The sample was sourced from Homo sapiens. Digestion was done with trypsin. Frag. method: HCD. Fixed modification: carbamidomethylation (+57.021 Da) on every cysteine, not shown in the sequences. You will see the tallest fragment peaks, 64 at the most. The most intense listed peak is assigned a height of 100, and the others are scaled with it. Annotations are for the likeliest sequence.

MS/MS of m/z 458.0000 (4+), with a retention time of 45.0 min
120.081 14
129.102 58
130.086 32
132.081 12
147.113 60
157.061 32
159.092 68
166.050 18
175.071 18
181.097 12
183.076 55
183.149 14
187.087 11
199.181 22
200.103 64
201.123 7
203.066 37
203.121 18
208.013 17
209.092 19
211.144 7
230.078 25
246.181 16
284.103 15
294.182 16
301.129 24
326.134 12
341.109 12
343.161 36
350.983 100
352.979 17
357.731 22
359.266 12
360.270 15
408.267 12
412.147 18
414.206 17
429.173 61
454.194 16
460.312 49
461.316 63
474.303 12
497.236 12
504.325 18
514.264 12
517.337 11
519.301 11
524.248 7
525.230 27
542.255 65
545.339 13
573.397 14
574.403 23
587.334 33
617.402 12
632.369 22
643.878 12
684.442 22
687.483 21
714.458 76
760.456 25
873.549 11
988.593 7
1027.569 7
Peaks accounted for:
y1-H2O 129.10
y1-NH3 130.09
y1 147.11
imm(W) 159.09
b2-NH3 183.08
b2 200.10
internal-NDL 343.16
b4-NH3 412.15
b4 429.17
a5 514.26
y4 517.34
b5-H2O 524.25
b5-NH3 525.23
b5 542.26
y9^2 587.33
y5 632.37
y10^2 643.88
y6 760.46
y7 873.55
Peptide: AQNDLIWNIKDELKK as its M+1 isotope (0.75); AQNDLIWN(+0.98)IKDELKK (0.10); AQN(+0.98)DLIWNIKDELKK (0.05)
Protein: Poly [ADP-ribose] polymerase 1 (PARP1, P09874); Protein positions: 240-254; Taxon: Homo sapiens